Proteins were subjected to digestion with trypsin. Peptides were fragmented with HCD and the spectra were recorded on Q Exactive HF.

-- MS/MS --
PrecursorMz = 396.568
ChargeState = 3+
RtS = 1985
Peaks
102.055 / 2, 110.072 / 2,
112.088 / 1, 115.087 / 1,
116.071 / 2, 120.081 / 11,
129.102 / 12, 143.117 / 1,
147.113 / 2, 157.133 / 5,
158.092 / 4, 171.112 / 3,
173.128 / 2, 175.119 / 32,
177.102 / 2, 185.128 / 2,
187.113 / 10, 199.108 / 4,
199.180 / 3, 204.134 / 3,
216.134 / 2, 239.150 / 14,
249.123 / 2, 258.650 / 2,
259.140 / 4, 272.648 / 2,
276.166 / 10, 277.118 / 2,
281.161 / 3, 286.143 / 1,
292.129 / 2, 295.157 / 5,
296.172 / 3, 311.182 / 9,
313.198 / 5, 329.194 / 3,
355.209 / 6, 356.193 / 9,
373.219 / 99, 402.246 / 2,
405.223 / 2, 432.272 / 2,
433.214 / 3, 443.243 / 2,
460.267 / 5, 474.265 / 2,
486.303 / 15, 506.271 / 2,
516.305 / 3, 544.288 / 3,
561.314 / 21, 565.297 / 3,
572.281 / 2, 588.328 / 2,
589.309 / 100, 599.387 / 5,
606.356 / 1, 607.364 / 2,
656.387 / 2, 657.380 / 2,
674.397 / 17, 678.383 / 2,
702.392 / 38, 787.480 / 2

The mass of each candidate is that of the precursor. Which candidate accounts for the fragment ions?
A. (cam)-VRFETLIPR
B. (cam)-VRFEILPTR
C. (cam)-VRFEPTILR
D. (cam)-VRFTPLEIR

It's B: (cam)-VRFEILPTR. The b and y ions that match come to 7 for A, 12 for B, 7 for C and 6 for D.

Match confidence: fairly high, 90%
Marked peaks: 102.06 [immonium E]; 112.09 [immonium R-NH3]; 120.08 [immonium F]; 129.10 [a(1)]; 158.09 [y(1)-NH3]; 171.11 [internal PT-CO]; 175.12 [y(1)]; 187.11 [y(3)++]; 199.11 [internal PT]; 249.12 [internal FE-CO]; 259.14 [y(2)-NH3]; 276.17 [y(2)]; 277.12 [internal FE]; 295.16 [b(4)++]; 296.17 [b(2)-NH3]; 313.20 [b(2)]; 355.21 [y(3)-H2O]; 356.19 [y(3)-NH3]; 373.22 [y(3)]; 432.27 [a(3)]; 443.24 [b(3)-NH3]; 460.27 [b(3)]; 486.30 [y(4)]; 516.31 [y(8)++]; 561.31 [a(4)]; 572.28 [b(4)-NH3]; 589.31 [b(4)]; 599.39 [y(5)]; 674.40 [a(5)]; 702.39 [b(5)]